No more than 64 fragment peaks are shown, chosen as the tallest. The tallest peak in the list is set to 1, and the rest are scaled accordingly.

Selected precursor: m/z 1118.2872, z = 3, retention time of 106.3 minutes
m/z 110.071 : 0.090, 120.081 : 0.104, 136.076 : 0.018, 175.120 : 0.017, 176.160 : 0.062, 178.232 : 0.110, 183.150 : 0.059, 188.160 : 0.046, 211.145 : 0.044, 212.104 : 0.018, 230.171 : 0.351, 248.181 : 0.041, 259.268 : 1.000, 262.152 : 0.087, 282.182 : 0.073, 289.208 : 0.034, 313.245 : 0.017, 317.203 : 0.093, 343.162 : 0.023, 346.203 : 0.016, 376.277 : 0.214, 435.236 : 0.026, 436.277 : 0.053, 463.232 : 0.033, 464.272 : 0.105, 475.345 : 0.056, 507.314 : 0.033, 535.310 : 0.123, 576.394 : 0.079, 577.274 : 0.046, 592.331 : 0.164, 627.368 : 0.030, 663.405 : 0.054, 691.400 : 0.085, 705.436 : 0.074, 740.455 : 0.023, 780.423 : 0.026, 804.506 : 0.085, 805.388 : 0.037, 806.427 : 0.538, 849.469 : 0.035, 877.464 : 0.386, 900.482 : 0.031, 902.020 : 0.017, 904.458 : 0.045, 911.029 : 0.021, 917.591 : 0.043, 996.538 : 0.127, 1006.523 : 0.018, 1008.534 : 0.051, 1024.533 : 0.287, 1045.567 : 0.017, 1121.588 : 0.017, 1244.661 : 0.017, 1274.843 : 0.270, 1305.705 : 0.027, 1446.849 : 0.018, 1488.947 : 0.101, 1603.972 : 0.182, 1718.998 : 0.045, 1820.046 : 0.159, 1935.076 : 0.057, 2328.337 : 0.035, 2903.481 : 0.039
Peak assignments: 376.277 [y1 +K[+229.1629]], 475.345 [y2 +V], 576.394 [y3 +T], 705.436 [y4 +E], 804.506 [y5 +V], 917.591 [y6 +I], 1274.843 [y7 +K[+229.1629]], 1488.947 [y9 +VD], 1603.972 [y10 +D], 1718.998 [y11 +N[+0.9840]], 1820.046 [y12 +T], 1935.076 [y13 +N[+0.9840]], 317.203 [b1 +[+229.1629]-S], 464.272 [b2 +F], 535.310 [b3 +A], 592.331 [b4 +G], 691.400 [b5 +V], 806.427 [b6 +D], 877.464 [b7 +A], 1024.533 [b8 +F], 1121.588 [b9 +P], 1305.705 [b11 +IA], 902.020 [y12-NH3^2], 1006.523 [b8-H2O], 289.208 [a1], 436.277 [a2], 507.314 [a3], 663.405 [a5], 849.469 [a7], 996.538 [a8], 183.150 [internal PI-CO], 211.145 [internal PI], 282.182 [internal PIA], 343.162 [internal AGVD], 120.081 [imm(F)], 230.171 [whole tag]
Call: [+229.1629]-SFAGVDAFPIALN[+0.9840]TN[+0.9840]DVDK[+229.1629]IVETVK[+229.1629]
Conf.: good
Mods: a TMT 6/10/11-plex tag on the N-terminus, deamidation on N13, deamidation on N15, a TMT 6/10/11-plex tag on K19 and a TMT 6/10/11-plex tag on K25
Formula: C144[13C]12H249N30[15N]3O47
Theoretical neutral mass: 3351.8422 Da
Explained intensity: 68%
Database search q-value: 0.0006
Protein's organism: Bacillus subtilis
Neutral mass: 3351.840 Da
Order not shown by the fragments: I10-A11, V17-D18

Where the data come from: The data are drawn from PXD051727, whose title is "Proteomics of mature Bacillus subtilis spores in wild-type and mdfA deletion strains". Sample organism: Bacillus subtilis PY79. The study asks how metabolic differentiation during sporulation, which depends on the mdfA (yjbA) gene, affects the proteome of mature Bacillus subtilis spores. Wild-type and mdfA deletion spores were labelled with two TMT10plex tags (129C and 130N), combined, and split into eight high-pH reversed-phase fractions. Sample conditions: strain: PY79; material: mature spores; extract: high pH reversed-phase peptide fraction; fraction: 4. The peptides come from proteins digested with trypsin. Instrument used: Orbitrap Fusion.